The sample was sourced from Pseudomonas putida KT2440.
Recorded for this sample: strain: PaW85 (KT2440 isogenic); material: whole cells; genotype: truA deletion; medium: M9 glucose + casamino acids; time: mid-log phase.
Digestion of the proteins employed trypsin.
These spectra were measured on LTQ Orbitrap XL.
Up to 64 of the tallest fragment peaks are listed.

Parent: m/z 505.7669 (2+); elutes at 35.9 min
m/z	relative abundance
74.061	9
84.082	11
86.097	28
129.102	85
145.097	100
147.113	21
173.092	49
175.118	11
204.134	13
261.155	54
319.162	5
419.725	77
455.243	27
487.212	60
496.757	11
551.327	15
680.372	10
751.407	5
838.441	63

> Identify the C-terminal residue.
Arginine, symbol R.

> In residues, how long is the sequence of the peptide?
The peptide has 9 residues.

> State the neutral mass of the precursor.
Multiplying (m/z − 1.00728) by 2 gives a neutral mass of 1009.519 Da.

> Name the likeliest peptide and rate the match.
1) TASAEKFTR | firm, 99%

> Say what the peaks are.
m/z 175.118: y1
m/z 551.327: y4
m/z 680.372: y5
m/z 751.407: y6
m/z 838.441: y7
m/z 419.725: y7++
m/z 455.243: y8++
m/z 173.092: b2
m/z 74.061: a1
m/z 145.097: a2
m/z 496.757: prec-H2O++
m/z 84.082: imm. K-NH3

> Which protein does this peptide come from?
ferredoxin--NADP(+) reductase (fpr-II, Q88E22), residues 2 to 10.